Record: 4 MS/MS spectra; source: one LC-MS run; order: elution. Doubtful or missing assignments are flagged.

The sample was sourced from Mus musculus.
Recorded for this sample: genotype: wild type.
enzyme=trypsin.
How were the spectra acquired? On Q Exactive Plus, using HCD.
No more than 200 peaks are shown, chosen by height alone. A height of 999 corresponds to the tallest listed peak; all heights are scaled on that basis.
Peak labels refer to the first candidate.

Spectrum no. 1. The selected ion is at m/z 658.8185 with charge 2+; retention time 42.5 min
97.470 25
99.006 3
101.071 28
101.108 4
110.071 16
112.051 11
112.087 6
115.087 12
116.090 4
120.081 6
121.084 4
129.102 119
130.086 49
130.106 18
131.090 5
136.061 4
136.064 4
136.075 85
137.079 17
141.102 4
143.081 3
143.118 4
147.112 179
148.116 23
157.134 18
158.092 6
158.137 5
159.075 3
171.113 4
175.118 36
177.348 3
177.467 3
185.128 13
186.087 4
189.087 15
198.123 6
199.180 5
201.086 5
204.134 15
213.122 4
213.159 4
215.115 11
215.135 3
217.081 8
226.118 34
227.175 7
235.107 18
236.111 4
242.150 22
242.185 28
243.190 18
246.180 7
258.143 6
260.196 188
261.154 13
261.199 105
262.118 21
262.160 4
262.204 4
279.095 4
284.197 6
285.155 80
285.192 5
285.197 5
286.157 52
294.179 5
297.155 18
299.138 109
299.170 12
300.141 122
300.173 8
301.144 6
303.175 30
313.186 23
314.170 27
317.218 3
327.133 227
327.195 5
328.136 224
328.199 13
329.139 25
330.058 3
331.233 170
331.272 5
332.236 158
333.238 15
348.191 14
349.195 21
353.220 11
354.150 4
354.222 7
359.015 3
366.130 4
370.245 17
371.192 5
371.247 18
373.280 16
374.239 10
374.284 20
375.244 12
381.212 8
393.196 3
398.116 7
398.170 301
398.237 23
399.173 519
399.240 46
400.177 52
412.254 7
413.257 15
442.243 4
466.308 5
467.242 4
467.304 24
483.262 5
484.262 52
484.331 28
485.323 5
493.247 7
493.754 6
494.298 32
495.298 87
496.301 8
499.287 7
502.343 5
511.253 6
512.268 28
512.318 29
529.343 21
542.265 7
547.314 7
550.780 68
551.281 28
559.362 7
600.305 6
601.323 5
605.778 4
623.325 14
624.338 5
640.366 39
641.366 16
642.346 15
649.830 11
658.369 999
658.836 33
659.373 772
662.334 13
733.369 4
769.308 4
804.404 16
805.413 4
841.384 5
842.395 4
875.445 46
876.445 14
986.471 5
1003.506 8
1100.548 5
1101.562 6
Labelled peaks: {"101.07": "immonium Q", "101.11": "immonium K", "129.10": "y1-H2O", "130.09": "y1-NH3", "130.11": "y1-H2O 13C", "131.09": "y1-NH3 13C", "147.11": "y1", "148.12": "y1 13C", "189.09": "a2", "217.08": "b2", "246.18": "y2", "493.25": "y10-H2O 2+", "493.75": "y10-H2O 2+ 13C", "542.27": "y11-NH3 2+", "550.78": "y11 2+", "551.28": "y11 2+ 13C", "662.33": "y6", "733.37": "y7", "804.40": "y8", "805.41": "y8 13C", "875.45": "y9", "876.45": "y9 13C", "986.47": "y10-NH3", "1003.51": "y10", "1100.55": "y11"}
Interpretation: SEPQAAADATEVK
Certainty: probable
Could also be: none found

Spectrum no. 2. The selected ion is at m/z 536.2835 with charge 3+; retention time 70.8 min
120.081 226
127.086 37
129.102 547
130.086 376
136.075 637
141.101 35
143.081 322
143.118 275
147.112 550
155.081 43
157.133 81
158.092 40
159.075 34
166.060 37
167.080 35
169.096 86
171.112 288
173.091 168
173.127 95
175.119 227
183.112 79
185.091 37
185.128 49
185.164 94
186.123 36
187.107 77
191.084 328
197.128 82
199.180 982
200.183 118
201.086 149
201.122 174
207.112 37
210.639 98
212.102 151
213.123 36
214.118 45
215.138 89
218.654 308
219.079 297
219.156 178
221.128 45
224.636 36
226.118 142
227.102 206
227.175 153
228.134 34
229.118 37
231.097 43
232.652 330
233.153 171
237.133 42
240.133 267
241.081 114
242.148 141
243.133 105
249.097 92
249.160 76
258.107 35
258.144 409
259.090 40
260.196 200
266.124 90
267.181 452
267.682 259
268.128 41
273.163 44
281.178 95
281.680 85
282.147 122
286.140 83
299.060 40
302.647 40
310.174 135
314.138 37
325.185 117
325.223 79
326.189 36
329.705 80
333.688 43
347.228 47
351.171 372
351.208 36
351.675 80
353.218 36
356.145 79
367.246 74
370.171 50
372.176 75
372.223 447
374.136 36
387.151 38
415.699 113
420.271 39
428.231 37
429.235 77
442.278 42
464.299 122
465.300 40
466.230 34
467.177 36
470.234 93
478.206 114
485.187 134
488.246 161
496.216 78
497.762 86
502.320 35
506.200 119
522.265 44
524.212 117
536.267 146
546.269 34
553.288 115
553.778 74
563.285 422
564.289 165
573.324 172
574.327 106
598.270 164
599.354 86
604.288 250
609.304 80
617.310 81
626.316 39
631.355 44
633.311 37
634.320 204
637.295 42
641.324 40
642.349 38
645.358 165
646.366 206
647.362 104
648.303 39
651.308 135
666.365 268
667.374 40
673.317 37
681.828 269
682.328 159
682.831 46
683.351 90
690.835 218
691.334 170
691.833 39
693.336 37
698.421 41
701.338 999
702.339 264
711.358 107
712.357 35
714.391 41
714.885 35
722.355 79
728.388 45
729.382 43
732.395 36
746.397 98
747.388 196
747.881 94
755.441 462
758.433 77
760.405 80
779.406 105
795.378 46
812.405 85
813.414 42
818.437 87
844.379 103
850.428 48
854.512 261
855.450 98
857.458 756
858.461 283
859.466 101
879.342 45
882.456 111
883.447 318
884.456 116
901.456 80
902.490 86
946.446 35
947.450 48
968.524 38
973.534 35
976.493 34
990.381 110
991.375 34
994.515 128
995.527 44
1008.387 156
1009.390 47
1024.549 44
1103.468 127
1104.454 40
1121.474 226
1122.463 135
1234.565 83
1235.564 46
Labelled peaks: {"129.10": "y1-H2O", "130.09": "y1-NH3", "147.11": "y1", "199.18": "a2", "200.18": "a2 13C", "227.18": "b2", "260.20": "y2", "356.15": "int PEE", "372.18": "int IQ[+0.9840]E", "387.15": "int Q[+0.9840]EQ", "429.24": "y7 2+", "485.19": "int PEEE", "497.76": "y8 2+", "502.32": "y4", "524.21": "int Q[+0.9840]EQH", "598.27": "int PEEEL", "617.31": "y10-H2O 2+", "626.32": "y10 2+", "681.83": "y11-H2O 2+", "682.33": "y11-H2O 2+ 13C", "682.83": "y11-H2O 2+ 13C2", "690.84": "y11 2+", "691.33": "y11 2+ 13C", "691.83": "y11 2+ 13C2", "711.36": "int PEEELI", "712.36": "int PEEELI 13C", "722.36": "b12-NH3 2+", "760.41": "y6", "857.46": "y7", "858.46": "y7 13C", "859.47": "y7 13C2", "994.52": "y8", "995.53": "y8 13C", "1234.57": "b10", "1235.56": "b10 13C"}
Interpretation: LIQ[+0.9840]EQHPEEELIK
Certainty: uncertain
Could also be: LIQEQ[+0.9840]HPEEELIK [outside chance]
The doubt is over which residue is modified.

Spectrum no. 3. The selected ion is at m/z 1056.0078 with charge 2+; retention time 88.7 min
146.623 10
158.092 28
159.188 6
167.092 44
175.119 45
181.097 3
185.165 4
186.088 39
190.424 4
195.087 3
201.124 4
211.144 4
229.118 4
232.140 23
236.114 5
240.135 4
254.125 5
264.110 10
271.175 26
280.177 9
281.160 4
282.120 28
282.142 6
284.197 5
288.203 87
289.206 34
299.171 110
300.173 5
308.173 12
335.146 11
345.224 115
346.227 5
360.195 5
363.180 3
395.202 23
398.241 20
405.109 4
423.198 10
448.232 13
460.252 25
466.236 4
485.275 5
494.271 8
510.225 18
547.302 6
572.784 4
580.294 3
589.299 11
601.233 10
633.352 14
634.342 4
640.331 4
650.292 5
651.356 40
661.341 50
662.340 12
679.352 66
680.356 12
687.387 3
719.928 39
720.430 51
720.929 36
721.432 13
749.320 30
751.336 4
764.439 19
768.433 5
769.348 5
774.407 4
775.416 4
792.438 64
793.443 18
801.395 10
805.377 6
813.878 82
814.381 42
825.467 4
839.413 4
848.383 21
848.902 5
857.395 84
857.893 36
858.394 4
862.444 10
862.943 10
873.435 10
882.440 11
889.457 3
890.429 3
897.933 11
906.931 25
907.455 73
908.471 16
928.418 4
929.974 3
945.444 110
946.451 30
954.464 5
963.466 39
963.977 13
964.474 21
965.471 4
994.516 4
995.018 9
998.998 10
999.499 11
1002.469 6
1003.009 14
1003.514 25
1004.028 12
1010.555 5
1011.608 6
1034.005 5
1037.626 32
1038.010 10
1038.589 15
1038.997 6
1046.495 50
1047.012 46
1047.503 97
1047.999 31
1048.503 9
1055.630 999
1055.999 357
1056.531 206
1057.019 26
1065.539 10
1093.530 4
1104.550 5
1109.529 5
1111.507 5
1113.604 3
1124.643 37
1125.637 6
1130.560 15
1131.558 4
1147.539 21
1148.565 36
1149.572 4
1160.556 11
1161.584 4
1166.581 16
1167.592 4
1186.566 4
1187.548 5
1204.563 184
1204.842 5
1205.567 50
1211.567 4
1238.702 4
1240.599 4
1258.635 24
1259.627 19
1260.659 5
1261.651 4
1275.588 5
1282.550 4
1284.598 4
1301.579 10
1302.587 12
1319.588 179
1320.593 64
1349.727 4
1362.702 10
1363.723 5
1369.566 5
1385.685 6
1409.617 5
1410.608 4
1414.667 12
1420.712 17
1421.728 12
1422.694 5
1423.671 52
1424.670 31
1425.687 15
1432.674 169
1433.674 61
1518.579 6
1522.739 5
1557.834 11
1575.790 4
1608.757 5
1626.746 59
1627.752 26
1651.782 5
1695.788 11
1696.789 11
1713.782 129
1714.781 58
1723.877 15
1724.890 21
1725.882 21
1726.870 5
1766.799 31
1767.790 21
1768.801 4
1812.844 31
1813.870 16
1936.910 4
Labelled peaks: {"158.09": "a2", "175.12": "y1", "186.09": "b2", "201.12": "int LD-CO", "229.12": "int LD", "232.14": "y2", "254.13": "int SH[+57.0215]-CO", "264.11": "int SH[+57.0215]-H2O", "271.18": "a3", "280.18": "int H[+57.0215]L-CO", "281.16": "b3-H2O", "282.12": "int SH[+57.0215]", "282.14": "b3-NH3", "284.20": "int ALV", "299.17": "b3", "300.17": "b3 13C", "308.17": "int H[+57.0215]L", "345.22": "y3", "346.23": "y3 13C", "395.20": "int SH[+57.0215]L", "398.24": "b4", "405.11": "int C[+57.0215]ED", "423.20": "int H[+57.0215]LD", "460.25": "y4", "485.28": "b5", "494.27": "int LVSH[+57.0215]", "589.30": "y5", "651.36": "a6", "661.34": "b6-H2O", "662.34": "b6-H2O 13C", "679.35": "b6", "680.36": "b6 13C", "749.32": "y6", "764.44": "a7", "775.42": "b7-NH3", "792.44": "b7", "793.44": "b7 13C", "813.88": "y14 2+", "814.38": "y14 2+ 13C", "848.38": "y7", "857.40": "y15 2+", "857.89": "y15 2+ 13C", "858.39": "y15 2+ 13C2", "889.46": "b8-H2O", "890.43": "b8-NH3", "897.93": "y16-H2O 2+", "906.93": "y16 2+", "907.46": "b8", "928.42": "y8-NH3", "945.44": "y8", "946.45": "y8 13C", "954.46": "y17-H2O 2+", "963.47": "y17 2+", "963.98": "y17 2+ 13C", "964.47": "y17 2+ 13C2", "999.00": "y18 2+", "999.50": "y18 2+ 13C", "1046.50": "y9", "1047.01": "prec-H2O 2+", "1047.50": "prec-NH3 2+", "1048.00": "prec-NH3 2+ 13C", "1048.50": "prec-NH3 2+ 13C2", "1065.54": "b10", "1147.54": "y10", "1148.57": "b11-H2O", "1149.57": "b11-H2O 13C", "1166.58": "b11", "1167.59": "b11 13C", "1187.55": "y11-NH3", "1204.56": "y11", "1205.57": "y11 13C", "1301.58": "y12-H2O", "1302.59": "y12-H2O 13C", "1319.59": "y12", "1320.59": "y12 13C", "1362.70": "b13", "1414.67": "y13-H2O", "1432.67": "y13", "1433.67": "y13 13C", "1522.74": "b14", "1608.76": "y14-H2O", "1626.75": "y14", "1627.75": "y14 13C", "1651.78": "b15", "1695.79": "y15-H2O", "1696.79": "y15-H2O 13C", "1713.78": "y15", "1714.78": "y15 13C", "1766.80": "b16", "1767.79": "b16 13C", "1768.80": "b16 13C2", "1812.84": "y16", "1936.91": "b18"}
Interpretation: NALVSH[+57.0215]LDGTTPVC[+57.0215]EDIGR
Certainty: probable
Could also be: none found

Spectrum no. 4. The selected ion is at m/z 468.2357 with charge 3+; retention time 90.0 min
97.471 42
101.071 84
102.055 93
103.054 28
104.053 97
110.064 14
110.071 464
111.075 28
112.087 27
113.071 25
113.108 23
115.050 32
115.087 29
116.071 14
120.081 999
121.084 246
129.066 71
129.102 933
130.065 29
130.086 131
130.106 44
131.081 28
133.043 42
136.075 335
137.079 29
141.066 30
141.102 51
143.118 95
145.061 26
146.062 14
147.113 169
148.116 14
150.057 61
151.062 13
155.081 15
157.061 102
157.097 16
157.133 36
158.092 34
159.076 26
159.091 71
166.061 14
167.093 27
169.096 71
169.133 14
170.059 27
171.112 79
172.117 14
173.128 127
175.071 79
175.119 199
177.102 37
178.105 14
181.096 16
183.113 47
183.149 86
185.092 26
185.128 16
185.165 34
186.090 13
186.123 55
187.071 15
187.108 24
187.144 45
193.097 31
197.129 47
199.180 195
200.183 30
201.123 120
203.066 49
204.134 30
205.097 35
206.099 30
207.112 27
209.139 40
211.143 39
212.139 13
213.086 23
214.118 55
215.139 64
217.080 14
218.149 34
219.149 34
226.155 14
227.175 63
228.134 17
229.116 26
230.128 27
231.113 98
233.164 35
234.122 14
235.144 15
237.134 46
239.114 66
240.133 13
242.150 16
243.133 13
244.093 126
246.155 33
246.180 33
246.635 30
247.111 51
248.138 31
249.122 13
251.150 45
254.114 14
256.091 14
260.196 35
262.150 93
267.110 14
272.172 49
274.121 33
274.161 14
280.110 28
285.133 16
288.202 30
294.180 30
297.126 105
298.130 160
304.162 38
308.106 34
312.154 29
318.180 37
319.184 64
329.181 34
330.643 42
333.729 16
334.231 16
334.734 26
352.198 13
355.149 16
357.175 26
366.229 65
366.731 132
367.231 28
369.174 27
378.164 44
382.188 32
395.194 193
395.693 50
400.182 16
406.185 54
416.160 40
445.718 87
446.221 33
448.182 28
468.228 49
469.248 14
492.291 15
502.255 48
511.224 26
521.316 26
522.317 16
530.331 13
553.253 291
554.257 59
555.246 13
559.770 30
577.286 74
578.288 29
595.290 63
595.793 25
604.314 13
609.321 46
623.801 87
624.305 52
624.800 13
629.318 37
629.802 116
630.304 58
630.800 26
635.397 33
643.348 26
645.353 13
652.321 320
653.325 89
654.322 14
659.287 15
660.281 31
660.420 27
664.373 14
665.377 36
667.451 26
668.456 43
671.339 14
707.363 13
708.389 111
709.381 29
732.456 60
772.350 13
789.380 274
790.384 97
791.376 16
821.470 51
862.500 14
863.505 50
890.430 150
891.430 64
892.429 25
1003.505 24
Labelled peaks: {"101.07": "int GA-CO", "110.07": "immonium H", "111.08": "immonium H 13C", "112.09": "immonium R-NH3", "120.08": "immonium F", "121.08": "immonium F 13C", "129.07": "int GA", "129.10": "a1", "130.11": "a1 13C", "133.04": "immonium C(cam)", "157.10": "b1", "158.09": "y1-NH3", "159.08": "int AD-CO", "175.12": "y1", "186.12": "a2", "187.07": "int AD", "187.14": "int LT-CO", "197.13": "int LT-H2O", "201.12": "int DL-CO", "209.14": "int HV-CO", "214.12": "b2", "215.14": "int LT", "229.12": "int DL", "237.13": "int HV", "239.11": "int TH", "244.09": "int GAD", "246.16": "y2", "280.11": "int FC[+57.0215]-CO", "308.11": "int FC[+57.0215]", "352.20": "int LTH", "357.18": "int GADL", "395.19": "y6 2+", "395.69": "y6 2+ 13C", "400.18": "b4", "406.19": "y3", "445.72": "y7 2+", "446.22": "y7 2+ 13C", "502.26": "y8 2+", "553.25": "y4", "554.26": "y4 13C", "559.77": "y9 2+", "595.29": "y10 2+", "595.79": "y10 2+ 13C", "623.80": "y11 2+", "624.31": "y11 2+ 13C", "652.32": "y5", "653.33": "y5 13C", "772.35": "y6-NH3", "789.38": "y6", "790.38": "y6 13C", "890.43": "y7", "891.43": "y7 13C", "892.43": "y7 13C2", "1003.51": "y8"}
Interpretation: [+57.0215]-VGADLTHVFC[+57.0215]AR
Certainty: probable
Could also be: none found